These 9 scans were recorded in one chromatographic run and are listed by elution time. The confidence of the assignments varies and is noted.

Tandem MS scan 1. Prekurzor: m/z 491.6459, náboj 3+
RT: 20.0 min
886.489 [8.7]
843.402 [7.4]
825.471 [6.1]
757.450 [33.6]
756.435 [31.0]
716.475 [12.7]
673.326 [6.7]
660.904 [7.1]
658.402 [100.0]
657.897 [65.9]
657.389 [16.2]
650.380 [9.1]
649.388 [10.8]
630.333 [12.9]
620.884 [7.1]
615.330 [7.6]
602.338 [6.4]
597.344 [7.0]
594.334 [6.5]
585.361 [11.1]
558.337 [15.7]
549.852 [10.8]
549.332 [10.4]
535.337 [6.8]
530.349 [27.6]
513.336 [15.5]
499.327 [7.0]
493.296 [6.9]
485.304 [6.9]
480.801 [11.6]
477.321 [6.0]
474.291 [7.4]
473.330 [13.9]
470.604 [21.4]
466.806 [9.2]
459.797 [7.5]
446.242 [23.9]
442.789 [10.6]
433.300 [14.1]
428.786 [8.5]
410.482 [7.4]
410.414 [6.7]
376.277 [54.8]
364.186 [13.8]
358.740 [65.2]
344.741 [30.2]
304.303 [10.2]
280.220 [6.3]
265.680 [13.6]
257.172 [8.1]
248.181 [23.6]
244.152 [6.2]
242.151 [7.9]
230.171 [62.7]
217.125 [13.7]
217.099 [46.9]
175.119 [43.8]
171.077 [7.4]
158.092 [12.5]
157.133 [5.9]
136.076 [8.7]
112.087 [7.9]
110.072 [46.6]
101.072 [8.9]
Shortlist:
* (+229.16)-K(+229.16)EPALTAAGR isolated at M+1 (0.90)
Elemental formula: C59[13C]8H116N16[15N]2O18
Backbone bonds with an ion: 7 of 9
Precursor neutral mass: 1471.916 Da (M+1 peak)
Peak annotations:
358.740	b(2)²⁺
230.171	tag ion
175.119	y(1)
756.435	y(8)
716.475	b(2)
158.092	y(1)-NH3
585.361	b(7)²⁺
549.852	b(6)²⁺
649.388	b(9)²⁺
442.789	b(4)²⁺
112.087	imm. R-NH3
620.884	b(8)²⁺
499.327	b(5)²⁺
485.304	precursor-H2O³⁺

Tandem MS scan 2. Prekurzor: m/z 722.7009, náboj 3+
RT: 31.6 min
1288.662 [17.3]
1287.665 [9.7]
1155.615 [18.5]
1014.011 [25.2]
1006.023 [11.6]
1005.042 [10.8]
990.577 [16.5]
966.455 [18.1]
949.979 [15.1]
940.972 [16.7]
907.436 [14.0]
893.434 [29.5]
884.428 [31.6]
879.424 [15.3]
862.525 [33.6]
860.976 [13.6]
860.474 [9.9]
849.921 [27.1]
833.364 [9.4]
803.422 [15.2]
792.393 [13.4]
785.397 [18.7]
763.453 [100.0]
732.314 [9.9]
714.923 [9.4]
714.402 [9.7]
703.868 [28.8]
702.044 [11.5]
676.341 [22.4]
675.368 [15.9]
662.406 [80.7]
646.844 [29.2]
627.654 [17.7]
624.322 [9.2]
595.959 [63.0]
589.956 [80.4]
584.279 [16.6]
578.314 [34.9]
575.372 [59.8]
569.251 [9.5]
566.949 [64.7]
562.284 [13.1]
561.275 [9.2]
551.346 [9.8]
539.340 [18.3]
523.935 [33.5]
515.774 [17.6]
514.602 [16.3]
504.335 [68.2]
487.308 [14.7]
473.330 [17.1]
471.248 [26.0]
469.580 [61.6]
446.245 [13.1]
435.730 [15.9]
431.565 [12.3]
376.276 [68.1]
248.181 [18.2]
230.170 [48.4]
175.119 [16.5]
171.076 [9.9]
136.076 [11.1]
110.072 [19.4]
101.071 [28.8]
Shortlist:
* (+229.16)-LGDSGAASAAAVSSAASETGTR (0.55)
Precursor neutral mass: 2165.081 Da
Peak annotations:
230.170	tag ion
966.455	y(10)
175.119	y(1)
879.424	y(9)
487.308	a(3)
792.393	y(8)
1287.665	b(13)

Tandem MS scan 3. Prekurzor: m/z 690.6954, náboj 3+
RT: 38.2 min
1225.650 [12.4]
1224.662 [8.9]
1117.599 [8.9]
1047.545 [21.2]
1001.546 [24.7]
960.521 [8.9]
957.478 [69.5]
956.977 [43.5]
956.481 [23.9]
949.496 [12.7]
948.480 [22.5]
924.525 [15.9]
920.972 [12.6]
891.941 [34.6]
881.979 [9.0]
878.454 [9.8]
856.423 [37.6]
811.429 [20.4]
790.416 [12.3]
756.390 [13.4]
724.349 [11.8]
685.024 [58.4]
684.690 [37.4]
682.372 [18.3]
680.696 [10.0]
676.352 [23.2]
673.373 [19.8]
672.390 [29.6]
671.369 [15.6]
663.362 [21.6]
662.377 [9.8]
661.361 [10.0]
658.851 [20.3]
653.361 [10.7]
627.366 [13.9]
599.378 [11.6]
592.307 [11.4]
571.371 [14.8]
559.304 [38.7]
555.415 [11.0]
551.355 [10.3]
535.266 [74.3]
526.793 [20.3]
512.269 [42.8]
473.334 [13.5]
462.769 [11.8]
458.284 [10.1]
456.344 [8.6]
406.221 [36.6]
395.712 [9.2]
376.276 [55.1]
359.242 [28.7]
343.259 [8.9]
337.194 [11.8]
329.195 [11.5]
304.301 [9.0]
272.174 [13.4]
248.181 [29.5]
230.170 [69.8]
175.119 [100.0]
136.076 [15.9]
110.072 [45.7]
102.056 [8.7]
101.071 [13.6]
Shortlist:
* (+229.16)-SQNIITDSSSLNAEAIR and a sodium ion in place of a proton (+21.982 Da), position not fixed by the fragments (0.40)
Precursor neutral mass: 2069.064 Da
Peak annotations:
175.119	y(1)
230.170	tag ion
685.024	precursor-NH3³⁺
559.304	b(3)
684.690	precursor-H2O³⁺
672.390	b(4)
359.242	y(3)
1047.545	y(10)
673.373	y(6)
101.071	imm. Q
756.390	y(14)²⁺
960.521	y(9)
102.056	imm. E

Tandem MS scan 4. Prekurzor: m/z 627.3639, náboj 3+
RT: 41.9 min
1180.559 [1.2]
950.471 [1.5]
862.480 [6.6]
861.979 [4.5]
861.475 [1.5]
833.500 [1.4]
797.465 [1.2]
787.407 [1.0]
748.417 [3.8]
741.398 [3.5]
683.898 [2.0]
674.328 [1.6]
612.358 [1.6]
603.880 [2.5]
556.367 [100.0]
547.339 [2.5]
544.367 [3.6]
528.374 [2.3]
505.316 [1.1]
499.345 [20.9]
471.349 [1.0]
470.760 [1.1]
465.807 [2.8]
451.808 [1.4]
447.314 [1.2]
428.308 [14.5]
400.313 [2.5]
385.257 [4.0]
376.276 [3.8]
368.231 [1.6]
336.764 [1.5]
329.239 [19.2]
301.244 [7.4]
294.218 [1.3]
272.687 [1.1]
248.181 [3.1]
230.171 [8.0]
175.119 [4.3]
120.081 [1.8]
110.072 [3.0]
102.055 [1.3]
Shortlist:
* (+229.16)-K(+229.16)ITEYLC(+57.02)EPLR (0.90)
Elemental formula: C79[13C]8H144N18[15N]2O23S
Mass error: +3.0 ppm
Backbone bonds with an ion: 8 of 10
Precursor neutral mass: 1879.070 Da
Termini: one end was not made by the enzyme
Peak annotations:
230.171	tag ion
175.119	y(1)
385.257	y(3)
748.417	b(8)²⁺
465.807	b(4)²⁺
603.880	b(6)²⁺
547.339	b(5)²⁺
683.898	b(7)²⁺
368.231	y(3)-NH3
674.328	y(5)
950.471	y(7)
102.055	imm. E
294.218	b(1)²⁺
1180.559	y(9)
787.407	y(6)

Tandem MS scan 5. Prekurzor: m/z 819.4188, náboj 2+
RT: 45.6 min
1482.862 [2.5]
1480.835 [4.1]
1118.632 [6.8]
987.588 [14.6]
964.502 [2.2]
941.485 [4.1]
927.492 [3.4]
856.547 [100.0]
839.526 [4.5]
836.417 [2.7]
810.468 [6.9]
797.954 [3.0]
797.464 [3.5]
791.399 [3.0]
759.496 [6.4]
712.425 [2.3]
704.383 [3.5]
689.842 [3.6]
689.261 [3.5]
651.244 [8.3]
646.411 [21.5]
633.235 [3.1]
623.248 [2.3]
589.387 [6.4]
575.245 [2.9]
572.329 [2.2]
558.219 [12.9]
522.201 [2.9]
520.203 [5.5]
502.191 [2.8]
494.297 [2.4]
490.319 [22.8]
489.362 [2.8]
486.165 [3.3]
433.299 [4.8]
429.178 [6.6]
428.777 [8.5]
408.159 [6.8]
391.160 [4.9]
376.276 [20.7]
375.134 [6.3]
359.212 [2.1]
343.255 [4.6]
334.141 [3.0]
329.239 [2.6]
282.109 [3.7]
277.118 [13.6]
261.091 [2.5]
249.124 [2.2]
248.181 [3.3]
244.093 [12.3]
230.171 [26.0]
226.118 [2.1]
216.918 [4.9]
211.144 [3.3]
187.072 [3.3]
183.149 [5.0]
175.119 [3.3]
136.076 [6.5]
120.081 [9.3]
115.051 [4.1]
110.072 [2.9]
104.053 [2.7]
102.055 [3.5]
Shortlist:
* GGEFEMMPLGVNK(+229.16) (0.99)
Elemental formula: C69[13C]4H117N16[15N]O21S2
Mass error: +4.6 ppm
Backbone bonds with an ion: 11 of 12
Precursor neutral mass: 1636.823 Da
Peak annotations:
856.547	y(6)
230.171	tag ion
490.319	y(2)
646.411	y(4)
376.276	y(1)
987.588	y(7)
277.118	internal-EF
244.093	b(3)
120.081	imm. F
428.777	y(6)²⁺
651.244	b(6)
408.159	internal-FEM
1118.632	y(8)
759.496	y(5)
589.387	y(3)
520.203	b(5)
183.149	internal-PL-CO
391.160	b(4)
839.526	y(6)-NH3
115.051	b(2)
102.055	imm. E
211.144	internal-PL
187.072	internal-GE
633.235	b(6)-H2O
334.141	internal-GEF
502.191	b(5)-H2O
104.053	imm. M
261.091	internal-EM
494.297	y(7)²⁺
623.248	a(6)
249.124	internal-EF-CO

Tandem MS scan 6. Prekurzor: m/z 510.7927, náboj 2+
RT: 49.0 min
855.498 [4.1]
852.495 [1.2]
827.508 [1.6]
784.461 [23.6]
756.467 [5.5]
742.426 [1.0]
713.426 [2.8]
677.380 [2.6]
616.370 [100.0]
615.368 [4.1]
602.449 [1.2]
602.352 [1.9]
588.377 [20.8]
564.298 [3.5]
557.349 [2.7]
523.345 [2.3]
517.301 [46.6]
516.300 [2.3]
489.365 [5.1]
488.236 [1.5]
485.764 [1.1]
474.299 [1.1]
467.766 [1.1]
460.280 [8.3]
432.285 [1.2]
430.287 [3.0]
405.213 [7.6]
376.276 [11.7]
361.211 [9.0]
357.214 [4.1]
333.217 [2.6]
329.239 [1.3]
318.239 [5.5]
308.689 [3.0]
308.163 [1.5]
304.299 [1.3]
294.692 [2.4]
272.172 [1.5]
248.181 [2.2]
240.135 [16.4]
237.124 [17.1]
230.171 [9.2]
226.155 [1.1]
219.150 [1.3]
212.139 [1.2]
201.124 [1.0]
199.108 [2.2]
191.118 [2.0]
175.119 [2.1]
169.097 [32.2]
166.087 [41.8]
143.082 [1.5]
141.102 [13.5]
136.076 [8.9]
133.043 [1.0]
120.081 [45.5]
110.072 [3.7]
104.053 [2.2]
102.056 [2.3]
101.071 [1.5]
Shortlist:
* (+229.16)-MVGVPAAF (0.99)
Elemental formula: C45[13C]4H78N9[15N]O11S
Mass error: +3.1 ppm
Backbone bonds with an ion: 7 of 7
Precursor neutral mass: 1019.571 Da
Termini: one end was not made by the enzyme
Peak annotations:
616.370	b(4)
517.301	b(3)
120.081	imm. F
166.087	y(1)
169.097	internal-PA
784.461	b(6)
588.377	a(4)
237.124	y(2)
240.135	internal-PAA
141.102	internal-PA-CO
230.171	tag ion
361.211	b(1)
460.280	b(2)
405.213	y(4)
756.467	a(6)
855.498	b(7)
713.426	b(5)
333.217	a(1)
104.053	imm. M
827.508	a(7)
143.082	internal-AA
308.163	y(3)
432.285	a(2)

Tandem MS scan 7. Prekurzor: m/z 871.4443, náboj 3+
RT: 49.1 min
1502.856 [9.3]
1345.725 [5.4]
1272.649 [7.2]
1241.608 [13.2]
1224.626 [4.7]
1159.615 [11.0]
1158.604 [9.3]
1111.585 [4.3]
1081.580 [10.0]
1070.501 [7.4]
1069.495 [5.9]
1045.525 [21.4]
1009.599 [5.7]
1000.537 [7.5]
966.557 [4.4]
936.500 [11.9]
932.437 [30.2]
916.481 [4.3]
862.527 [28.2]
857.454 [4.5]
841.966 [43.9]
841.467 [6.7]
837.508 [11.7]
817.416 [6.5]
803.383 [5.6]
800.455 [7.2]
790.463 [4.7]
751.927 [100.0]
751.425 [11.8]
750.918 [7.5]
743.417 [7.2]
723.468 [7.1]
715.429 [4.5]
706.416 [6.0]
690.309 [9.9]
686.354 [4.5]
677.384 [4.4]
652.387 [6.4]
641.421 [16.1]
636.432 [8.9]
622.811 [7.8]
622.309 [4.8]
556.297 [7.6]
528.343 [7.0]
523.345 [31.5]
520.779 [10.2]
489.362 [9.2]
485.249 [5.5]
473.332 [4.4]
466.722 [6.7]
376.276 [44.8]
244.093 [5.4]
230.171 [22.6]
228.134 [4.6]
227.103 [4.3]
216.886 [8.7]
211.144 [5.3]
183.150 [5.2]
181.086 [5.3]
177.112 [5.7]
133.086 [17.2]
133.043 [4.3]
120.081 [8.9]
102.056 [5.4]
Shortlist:
* (+229.16)-GQC(+57.02)DLELINVC(+57.02)N(+0.98)ENSLFK(+229.16) (0.98)
Elemental formula: C106[13C]8H184N26[15N]2O37S2
Mass error: +3.2 ppm
Backbone bonds with an ion: 14 of 17
Precursor neutral mass: 2611.311 Da
Peak annotations:
376.276	y(1)
523.345	y(2)
932.437	b(6)
230.171	tag ion
1045.525	b(7)
1241.608	y(8)
837.508	y(5)
1159.615	b(8) iso1
1081.580	y(7)
690.309	b(4)
1158.604	b(8)
120.081	imm. F
636.432	y(3)
1272.649	b(9)
723.468	y(4)
803.383	b(5)
102.056	imm. E
966.557	y(6)
133.043	imm. C(cam)

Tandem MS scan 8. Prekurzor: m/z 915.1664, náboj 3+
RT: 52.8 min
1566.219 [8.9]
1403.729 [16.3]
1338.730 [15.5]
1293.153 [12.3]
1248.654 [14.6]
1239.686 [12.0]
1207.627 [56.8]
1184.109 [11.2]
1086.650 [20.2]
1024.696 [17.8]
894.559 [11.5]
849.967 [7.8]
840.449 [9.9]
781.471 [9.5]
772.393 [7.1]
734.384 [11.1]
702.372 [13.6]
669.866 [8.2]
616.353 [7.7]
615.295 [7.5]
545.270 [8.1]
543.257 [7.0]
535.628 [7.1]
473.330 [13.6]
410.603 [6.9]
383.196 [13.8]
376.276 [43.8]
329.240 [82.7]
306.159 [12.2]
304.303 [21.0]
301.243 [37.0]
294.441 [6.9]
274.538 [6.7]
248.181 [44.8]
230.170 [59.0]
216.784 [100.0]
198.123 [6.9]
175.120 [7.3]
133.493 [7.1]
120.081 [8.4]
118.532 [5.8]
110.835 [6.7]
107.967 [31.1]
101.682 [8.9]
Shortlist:
* (+229.16)-GPGLINLC(+57.02)ANVPPVPGDILPPDMR isolated at M+2 (0.80)
Precursor neutral mass: 2742.477 Da (M+2 peak)
Peak annotations:
230.170	tag ion
1403.729	y(13)
1338.730	b(11)
702.372	y(13)²⁺
306.159	y(2)
1239.686	b(10)
894.559	b(7)
781.471	b(6)
615.295	y(5)
175.120	y(1)

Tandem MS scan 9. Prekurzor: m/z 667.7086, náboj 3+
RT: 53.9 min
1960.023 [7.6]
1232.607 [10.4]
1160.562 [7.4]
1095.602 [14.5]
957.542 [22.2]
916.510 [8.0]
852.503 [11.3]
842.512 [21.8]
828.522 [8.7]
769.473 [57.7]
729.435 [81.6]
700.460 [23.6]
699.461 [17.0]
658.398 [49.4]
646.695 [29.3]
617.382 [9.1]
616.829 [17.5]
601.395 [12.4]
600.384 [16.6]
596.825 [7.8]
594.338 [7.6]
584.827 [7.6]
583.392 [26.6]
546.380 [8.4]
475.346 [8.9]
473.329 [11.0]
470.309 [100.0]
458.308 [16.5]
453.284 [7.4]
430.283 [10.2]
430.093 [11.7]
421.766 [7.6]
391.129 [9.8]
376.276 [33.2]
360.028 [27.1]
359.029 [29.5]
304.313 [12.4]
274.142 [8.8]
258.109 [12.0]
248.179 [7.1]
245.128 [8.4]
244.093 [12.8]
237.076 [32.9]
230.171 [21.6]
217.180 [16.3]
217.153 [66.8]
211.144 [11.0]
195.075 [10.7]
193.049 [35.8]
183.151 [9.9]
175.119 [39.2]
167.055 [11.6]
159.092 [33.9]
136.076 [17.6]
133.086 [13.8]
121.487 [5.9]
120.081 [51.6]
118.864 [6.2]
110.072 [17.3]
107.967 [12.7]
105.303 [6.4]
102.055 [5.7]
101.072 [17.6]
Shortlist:
* (+229.16)-TVLDAIDQM(+15.99)WLPVVR (0.99)
Elemental formula: C88[13C]4H150N21[15N]O25S
Mass error: +3.6 ppm
Backbone bonds with an ion: 10 of 14
Precursor neutral mass: 2000.104 Da
Termini: one end was not made by the enzyme
Peak annotations:
470.309	y(4)
729.435	b(5)
769.473	y(6)
658.398	b(4)
175.119	y(1)
159.092	imm. W
583.392	y(5)
957.542	b(7)
842.512	b(6)
230.171	tag ion
101.072	imm. Q
1095.602	y(9)-CH4SO
430.283	b(2)
391.129	internal-DQM(+15.99)
916.510	y(7)
453.284	y(4)-NH3

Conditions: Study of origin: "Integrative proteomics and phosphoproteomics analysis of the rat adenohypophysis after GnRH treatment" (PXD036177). Sample from Rattus norvegicus. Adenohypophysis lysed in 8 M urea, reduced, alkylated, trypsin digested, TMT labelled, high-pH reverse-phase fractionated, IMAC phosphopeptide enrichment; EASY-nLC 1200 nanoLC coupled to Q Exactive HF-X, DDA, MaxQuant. The sample: material: adenohypophysis; multiplexed conditions: negative control and GnRH (gonadorelin) treated. The proteins had been digested by trypsin. Peptide fragmentation: HCD.